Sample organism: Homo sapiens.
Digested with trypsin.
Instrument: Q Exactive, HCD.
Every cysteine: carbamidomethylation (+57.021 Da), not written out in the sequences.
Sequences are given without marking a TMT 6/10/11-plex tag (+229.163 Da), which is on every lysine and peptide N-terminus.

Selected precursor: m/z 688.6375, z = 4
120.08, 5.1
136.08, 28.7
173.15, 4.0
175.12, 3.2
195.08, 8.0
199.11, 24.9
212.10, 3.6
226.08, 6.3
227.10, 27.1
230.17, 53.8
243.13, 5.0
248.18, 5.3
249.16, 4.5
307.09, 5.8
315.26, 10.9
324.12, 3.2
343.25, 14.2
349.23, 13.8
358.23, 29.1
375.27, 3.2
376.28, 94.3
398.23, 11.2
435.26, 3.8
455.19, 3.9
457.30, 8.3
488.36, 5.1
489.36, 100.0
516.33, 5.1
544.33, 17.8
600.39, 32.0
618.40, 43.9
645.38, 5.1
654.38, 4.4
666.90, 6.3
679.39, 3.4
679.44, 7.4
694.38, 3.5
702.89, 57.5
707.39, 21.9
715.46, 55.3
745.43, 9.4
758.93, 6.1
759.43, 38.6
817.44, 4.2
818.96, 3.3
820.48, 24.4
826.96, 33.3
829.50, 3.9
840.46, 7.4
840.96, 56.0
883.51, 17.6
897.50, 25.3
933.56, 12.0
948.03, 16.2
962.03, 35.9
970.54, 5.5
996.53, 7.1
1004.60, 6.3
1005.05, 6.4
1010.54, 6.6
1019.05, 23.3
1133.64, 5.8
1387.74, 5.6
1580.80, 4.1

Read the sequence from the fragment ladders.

The precursor has m/z 688.6375 and charge 4+, which gives a neutral mass of 2750.521 Da.

y ladder, read from the C-terminal end, beginning with water plus a proton (19.018):
y1 376.28: +357.26 = K(+229.16)
y2 489.36: +113.08 = L/I
y3 618.40: +129.04 = E
y4 715.46: +97.06 = P
y5 829.50: +114.04 = N
Remainder from the last y ion to MH+: 1922.03 = a stretch that the mass alone does not identify

The b ladder begins at 1.007 (a proton) and is read from the N-terminus:
b1 343.25: +342.24 = L/I with the terminal +229.16
b2 457.30: +114.05 = N
b3 544.33: +87.03 = S
b4 707.39: +163.06 = Y
b5 820.48: +113.09 = L/I
b6 933.56: +113.08 = L/I
b7 1004.60: +71.04 = A
b8 1133.64: +129.04 = E

Between the cleavages of b 1133.64 and y 829.50, by the precursor mass: 789.40 = a stretch that the mass alone does not identify

Together the steps give LNSYLLAE[789.40 Da]NPELK, with each open stretch written as its mass. L is written for L/I.

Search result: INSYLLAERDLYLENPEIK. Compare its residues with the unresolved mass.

789.40 Da is RDLYLE, whose residues add up to 789.402.
Whole peptide: calculated 2750.526 Da, measured 2750.521.

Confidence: 0.99
Matched peaks: [(136.08, "imm. Y"), (199.11, "int PE-CO"), (212.10, "int NP"), (227.10, "int PE"), (230.17, "intact tag"), (243.13, "int LE"), (315.26, "a1"), (343.25, "b1"), (349.23, "y4-H2O++"), (358.23, "y4++"), (376.28, "y1"), (457.30, "b2"), (489.36, "y2"), (516.33, "a3"), (544.33, "b3"), (600.39, "y3-H2O"), (618.40, "y3"), (645.38, "b9++"), (694.38, "b10-NH3++"), (702.89, "b10++"), (707.39, "b4"), (715.46, "y4"), (759.43, "b11++"), (820.48, "b5"), (829.50, "y5"), (840.96, "b12++"), (897.50, "b13++"), (933.56, "b6"), (962.03, "b14++"), (1004.60, "b7"), (1010.54, "b15-NH3++"), (1019.05, "b15++"), (1133.64, "b8"), (1387.74, "b10-NH3")]